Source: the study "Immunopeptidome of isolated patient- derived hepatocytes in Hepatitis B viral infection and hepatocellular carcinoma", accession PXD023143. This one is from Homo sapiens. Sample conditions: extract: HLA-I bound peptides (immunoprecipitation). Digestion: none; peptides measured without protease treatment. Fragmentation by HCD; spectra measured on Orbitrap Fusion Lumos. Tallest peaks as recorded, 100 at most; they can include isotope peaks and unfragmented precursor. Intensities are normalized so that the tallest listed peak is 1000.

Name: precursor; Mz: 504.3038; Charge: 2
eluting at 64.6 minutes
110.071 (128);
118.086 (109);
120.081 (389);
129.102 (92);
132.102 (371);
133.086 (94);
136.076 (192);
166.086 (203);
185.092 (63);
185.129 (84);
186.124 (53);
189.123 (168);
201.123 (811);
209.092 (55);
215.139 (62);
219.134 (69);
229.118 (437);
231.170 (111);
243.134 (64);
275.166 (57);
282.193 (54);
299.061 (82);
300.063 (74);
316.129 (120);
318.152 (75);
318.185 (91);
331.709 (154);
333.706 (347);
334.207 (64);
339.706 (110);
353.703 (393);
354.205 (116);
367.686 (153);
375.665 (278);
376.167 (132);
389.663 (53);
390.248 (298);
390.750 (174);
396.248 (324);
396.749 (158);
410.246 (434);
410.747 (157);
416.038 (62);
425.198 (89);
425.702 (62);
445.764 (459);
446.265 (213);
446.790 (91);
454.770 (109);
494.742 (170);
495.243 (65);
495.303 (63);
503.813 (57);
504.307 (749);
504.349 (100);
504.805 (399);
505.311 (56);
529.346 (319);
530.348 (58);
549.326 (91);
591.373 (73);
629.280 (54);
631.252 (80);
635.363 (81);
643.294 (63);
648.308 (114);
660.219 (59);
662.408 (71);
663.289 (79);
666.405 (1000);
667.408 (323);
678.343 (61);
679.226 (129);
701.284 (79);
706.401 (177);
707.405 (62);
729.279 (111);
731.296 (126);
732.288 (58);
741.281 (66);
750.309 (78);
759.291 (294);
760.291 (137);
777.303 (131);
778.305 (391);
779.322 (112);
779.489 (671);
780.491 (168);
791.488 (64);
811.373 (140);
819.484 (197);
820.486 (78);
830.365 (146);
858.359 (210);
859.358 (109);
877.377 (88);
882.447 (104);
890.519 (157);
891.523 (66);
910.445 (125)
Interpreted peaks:
118.086 y1
189.123 y2
529.346 y5
666.405 y6
333.706 y6++
779.489 y7
390.248 y7++
446.790 y8++
229.118 b2
635.363 b5
318.185 b5++
706.401 b6
353.703 b6++
819.484 b7
410.246 b7++
890.519 b8
445.764 b8++
201.123 a2
791.488 a7
495.303 precursor-H2O++
504.307 precursor++
185.129 AL internal
110.071 Imm-H
334.207 y6++ isotope
354.205 b6++ isotope
390.750 y7++ isotope
410.747 b7++ isotope
446.265 b8++ isotope
504.805 precursor++ isotope
505.311 precursor++ 2nd isotope
530.348 y5 isotope
667.408 y6 isotope
707.405 b6 isotope
780.491 y7 isotope
820.486 b7 isotope
891.523 b8 isotope
What it could be: {"DLLHRALAV": 0.99}
Elemental formula: C45H78N14O12
Backbone bonds with an ion: 8 of 8
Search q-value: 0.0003
Protein: E3 ubiquitin-protein ligase MYCBP2 (MYCBP2, O75592)
Protein positions: 1922-1930
Species: Homo sapiens